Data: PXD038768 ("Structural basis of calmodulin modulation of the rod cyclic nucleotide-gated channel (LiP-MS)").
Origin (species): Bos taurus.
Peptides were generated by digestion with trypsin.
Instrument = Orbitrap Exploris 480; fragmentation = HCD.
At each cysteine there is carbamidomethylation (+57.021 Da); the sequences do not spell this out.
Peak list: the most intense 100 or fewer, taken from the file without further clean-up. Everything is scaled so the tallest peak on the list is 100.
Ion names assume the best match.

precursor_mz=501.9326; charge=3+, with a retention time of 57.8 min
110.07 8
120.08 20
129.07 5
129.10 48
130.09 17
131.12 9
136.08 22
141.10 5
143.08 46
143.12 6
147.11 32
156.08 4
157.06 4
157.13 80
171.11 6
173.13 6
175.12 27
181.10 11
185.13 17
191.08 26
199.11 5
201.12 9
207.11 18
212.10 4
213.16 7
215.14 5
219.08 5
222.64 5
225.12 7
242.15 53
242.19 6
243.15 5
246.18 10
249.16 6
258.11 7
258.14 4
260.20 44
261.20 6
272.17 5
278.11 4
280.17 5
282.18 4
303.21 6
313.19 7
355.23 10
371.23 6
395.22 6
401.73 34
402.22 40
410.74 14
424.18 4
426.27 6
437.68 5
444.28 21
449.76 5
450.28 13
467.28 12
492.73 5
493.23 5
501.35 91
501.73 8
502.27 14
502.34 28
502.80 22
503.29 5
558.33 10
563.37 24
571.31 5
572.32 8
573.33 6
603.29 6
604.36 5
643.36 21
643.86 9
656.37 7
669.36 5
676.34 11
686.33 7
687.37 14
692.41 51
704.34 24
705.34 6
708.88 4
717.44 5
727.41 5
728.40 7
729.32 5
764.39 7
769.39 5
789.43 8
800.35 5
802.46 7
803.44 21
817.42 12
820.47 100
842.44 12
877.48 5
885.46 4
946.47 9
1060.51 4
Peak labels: 147.11 (y(1)); 246.18 (y(2)); 444.28 (y(4)); 222.64 (y(4)++); 558.33 (y(5)); 687.37 (y(6)); 643.36 (y(11)++); 708.88 (y(12)++); 219.08 (b(2)); 603.29 (b(5)); 704.34 (b(6)); 817.42 (b(7)); 946.47 (b(8)); 1060.51 (b(9)); 129.10 (y(1)-H2O); 130.09 (y(1)-NH3); 426.27 (y(4)-H2O); 669.36 (y(6)-H2O); 686.33 (b(6)-H2O); 191.08 (a(2)); 676.34 (a(6)); 789.43 (a(7)); 643.86 (y(11)++ 13C); 705.34 (b(6) 13C)
Best candidate: SMIRDTLENPTVK (high)
Mods: none
Elemental formula: C63H110N18O22S
Monoisotopic mass: 1502.7763 Da
Share of listed intensity explained: 22%
Protein: Retinal-specific phospholipid-transporting ATPase ABCA4 (ABCA4, F1MWM0)
Location: 449-461
Observed mass: 1502.776 Da